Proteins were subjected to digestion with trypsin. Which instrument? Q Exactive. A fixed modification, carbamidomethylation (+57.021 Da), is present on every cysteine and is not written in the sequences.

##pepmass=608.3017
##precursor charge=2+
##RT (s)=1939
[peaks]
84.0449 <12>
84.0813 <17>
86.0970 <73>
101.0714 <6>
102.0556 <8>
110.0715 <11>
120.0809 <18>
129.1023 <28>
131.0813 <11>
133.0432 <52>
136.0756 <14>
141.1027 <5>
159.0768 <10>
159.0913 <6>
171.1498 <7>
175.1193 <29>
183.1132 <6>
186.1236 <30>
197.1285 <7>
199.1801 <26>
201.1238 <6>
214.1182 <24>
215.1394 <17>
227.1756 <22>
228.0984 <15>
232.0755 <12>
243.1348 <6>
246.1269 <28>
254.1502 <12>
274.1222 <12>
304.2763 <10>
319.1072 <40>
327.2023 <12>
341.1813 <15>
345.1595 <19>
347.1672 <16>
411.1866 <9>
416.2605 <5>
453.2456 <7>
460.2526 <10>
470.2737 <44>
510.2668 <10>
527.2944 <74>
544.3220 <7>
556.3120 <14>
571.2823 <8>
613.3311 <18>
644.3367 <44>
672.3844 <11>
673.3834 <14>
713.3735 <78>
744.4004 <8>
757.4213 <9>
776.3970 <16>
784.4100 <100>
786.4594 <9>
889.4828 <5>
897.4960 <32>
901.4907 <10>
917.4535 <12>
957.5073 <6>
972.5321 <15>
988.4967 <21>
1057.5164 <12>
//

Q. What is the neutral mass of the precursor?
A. First m/z − 1.00728, then × 2: 1214.589 Da.

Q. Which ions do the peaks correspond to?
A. 175.1193 -> y1 +R; 470.2737 -> y4 +PPT; 527.2944 -> y5 +G; 713.3735 -> y6 +W; 784.4100 -> y7 +A; 897.4960 -> y8 +I; 159.0768 -> b2 +SA; 319.1072 -> b3 +C; 453.2456 -> y4-NH3; 510.2668 -> y5-NH3; 131.0813 -> a2; 232.0755 -> int. AC; 246.1269 -> int. CI-CO; 274.1222 -> int. CI; 345.1595 -> int. ACI; 86.0970 -> immonium L/I; 133.0432 -> immonium C(cam); 159.0913 -> immonium W

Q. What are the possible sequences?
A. SACIAWGPPTR
Confidence: 99%

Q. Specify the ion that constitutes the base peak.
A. m/z 784.4100 represents y7, namely the last 7 residues (AWGPPTR), charge 1+.

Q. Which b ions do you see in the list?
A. b2 and b3.

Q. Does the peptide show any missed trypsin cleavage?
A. No, none.

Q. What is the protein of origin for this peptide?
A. WD domain, G-beta repeat-containing protein (TGGT1_311400, S7UT11), residues 9 to 19.